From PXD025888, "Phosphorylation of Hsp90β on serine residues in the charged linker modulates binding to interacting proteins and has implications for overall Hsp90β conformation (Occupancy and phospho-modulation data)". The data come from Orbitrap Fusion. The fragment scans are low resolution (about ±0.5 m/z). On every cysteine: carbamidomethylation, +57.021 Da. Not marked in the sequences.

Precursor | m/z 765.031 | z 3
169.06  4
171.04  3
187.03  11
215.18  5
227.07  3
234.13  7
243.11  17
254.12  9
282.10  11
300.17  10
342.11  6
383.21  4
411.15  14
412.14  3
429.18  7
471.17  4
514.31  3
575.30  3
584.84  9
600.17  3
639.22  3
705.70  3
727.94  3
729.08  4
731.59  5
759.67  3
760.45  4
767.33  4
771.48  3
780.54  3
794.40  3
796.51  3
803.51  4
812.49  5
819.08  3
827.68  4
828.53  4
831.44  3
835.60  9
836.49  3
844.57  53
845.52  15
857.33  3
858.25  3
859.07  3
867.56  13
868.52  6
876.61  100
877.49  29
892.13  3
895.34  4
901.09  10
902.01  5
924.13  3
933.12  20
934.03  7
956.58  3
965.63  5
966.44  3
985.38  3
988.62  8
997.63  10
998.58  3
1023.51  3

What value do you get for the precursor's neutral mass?
The value is 2292.071 Da, the product of (m/z − 1.00728) and 3.

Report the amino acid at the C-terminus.
K = lysine.

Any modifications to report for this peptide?
Yes. Modification(s): oxidation on M15.

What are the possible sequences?
EGLELPEDEEEKKKM[Oxidation]EESK 99%

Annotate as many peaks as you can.
b2-H2O = 169.06, b2 = 187.03, y2 = 234.13, b3-H2O = 282.10, b3 = 300.17, b4-H2O = 411.15, b4-H2O iso1 = 412.14, b4 = 429.18, y14+++ = 584.84, y6 = 767.33, y14-H2O++ = 867.56, y14++ = 876.61, y7 = 895.34, y15++ = 933.12, y16++ = 997.63, y8 = 1023.51